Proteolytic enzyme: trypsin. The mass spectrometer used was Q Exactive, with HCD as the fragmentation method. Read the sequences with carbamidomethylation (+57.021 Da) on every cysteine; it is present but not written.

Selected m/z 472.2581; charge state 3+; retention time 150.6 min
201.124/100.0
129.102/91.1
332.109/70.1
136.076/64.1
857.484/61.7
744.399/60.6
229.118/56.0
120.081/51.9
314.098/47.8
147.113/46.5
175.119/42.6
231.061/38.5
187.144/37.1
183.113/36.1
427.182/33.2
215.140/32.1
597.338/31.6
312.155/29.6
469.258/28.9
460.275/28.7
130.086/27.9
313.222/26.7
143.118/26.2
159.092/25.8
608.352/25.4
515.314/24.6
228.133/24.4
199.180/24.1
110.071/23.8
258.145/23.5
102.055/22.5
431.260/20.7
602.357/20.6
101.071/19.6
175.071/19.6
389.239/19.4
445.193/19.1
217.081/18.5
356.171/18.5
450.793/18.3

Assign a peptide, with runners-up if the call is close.
IDDTIIFHALEK
Probability correct: 99%

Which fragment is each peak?
147.113 = y1, 389.239 = y3, 460.275 = y4, 597.338 = y5, 744.399 = y6, 857.484 = y7, 229.118 = b2, 445.193 = b4, 129.102 = y1-18, 130.086 = y1-17, 258.145 = y2-18, 427.182 = b4-18, 201.124 = a2, 187.144 = int TI-28, 215.140 = int TI, 217.081 = int DT, 231.061 = int DD, 314.098 = int DDT-18, 332.109 = int DDT, 356.171 = int FHA, 469.258 = int IFHA, 102.055 = imm. E, 110.071 = imm. H, 120.081 = imm. F

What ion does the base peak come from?
The ion a2 gives the peak at m/z 201.124; it corresponds to the first 2 residues (ID), charge 1+, minus CO.